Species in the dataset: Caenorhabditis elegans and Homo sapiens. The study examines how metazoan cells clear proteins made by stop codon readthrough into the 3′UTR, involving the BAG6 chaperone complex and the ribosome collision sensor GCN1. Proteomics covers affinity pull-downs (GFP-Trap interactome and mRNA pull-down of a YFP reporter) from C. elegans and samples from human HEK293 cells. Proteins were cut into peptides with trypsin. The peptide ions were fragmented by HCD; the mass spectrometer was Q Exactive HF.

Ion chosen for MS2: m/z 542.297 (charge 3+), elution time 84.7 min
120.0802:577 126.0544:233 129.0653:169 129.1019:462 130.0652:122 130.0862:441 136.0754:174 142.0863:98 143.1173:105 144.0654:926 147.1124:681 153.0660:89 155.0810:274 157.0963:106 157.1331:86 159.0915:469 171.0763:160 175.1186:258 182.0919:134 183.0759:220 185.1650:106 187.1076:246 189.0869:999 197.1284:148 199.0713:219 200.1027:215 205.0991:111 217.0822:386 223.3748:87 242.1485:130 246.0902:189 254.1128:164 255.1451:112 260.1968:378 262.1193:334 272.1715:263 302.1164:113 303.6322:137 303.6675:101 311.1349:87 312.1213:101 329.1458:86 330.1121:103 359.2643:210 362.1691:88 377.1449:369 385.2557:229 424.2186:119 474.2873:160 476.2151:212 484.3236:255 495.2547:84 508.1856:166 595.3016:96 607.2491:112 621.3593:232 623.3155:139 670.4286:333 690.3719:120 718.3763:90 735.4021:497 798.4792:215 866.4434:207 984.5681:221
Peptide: QAELAQWQK[+58.0055]VLPR
Match probability: 75%
Measured neutral mass: 1623.869 Da
Peak annotations: y1 at 175.1186; y2 at 272.1715; y3 at 385.2557; y4 at 484.3236; y5 at 670.4286; y6 at 798.4792; y7 at 984.5681; b2 at 200.1027; b3 at 329.1458; y2-NH3 at 255.1451; b2-H2O at 182.0919; b2-NH3 at 183.0759; b3-H2O at 311.1349; b3-NH3 at 312.1213; b4-H2O at 424.2186; b5-H2O at 495.2547; b6-H2O at 623.3155; imm(W) at 159.0915